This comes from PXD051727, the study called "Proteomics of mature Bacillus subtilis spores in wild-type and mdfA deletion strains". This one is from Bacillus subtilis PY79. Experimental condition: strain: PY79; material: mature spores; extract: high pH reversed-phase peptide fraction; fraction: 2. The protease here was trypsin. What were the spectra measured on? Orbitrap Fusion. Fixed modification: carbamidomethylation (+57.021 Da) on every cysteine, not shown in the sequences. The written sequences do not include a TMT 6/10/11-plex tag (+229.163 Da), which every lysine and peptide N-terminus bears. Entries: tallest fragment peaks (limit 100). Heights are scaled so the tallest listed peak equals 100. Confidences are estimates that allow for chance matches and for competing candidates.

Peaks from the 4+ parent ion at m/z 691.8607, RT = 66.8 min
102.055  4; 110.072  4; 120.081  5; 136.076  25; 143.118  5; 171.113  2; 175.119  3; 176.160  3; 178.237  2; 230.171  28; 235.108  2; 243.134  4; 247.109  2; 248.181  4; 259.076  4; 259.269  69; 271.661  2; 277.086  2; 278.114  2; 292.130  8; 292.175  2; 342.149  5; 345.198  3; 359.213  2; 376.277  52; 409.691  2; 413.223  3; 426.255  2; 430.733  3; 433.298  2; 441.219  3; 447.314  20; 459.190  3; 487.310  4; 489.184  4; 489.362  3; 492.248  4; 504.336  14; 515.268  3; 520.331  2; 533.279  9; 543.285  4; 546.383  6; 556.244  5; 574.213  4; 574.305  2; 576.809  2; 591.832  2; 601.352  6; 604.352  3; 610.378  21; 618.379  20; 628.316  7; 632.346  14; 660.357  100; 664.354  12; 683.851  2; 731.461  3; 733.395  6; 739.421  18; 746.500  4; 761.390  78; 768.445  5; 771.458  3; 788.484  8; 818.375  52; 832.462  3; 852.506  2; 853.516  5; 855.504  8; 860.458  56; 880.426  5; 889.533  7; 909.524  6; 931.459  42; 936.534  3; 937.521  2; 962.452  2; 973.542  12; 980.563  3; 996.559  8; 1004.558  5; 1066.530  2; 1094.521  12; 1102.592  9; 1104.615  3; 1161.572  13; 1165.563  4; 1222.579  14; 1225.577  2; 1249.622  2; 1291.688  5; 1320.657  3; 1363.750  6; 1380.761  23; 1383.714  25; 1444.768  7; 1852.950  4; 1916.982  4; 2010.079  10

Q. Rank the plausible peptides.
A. {"DTSVEVIEM[+15.9949]APPM[+15.9949]VDTGLNQK": "99%"}

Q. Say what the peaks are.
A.
  761.390 b5
  860.458 b6
  376.277 y1
  230.171 whole tag
  618.379 y3
  632.346 b4
  504.336 y2
  973.542 b7
  533.279 b3
  1102.592 b8
  788.484 y5
  889.533 y6
  1444.768 y11
  601.352 y3-NH3
  733.395 a5
  1004.558 y7
  556.244 internal PPM[+15.9949]VD
  342.149 internal PPM[+15.9949]
  102.055 imm E
  487.310 y2-NH3
  771.458 y5-NH3
  832.462 a6
  515.268 b3-H2O
  731.461 y4
  441.219 internal PPM[+15.9949]V
  604.352 a4
  345.198 b1
  1320.657 b10
  459.190 internal PM[+15.9949]VD
  1249.622 b9
Another precursor seems to contribute: ENTEDIYAGIEYAK/3 at m/z 692.03, with y2 447.314, b3 574.305, y3 610.378, y4 739.421, b5 818.375, y5 852.506, y6 909.524, b6 931.459, y7 980.563, b7 1094.521, b8 1165.563, b9 1222.579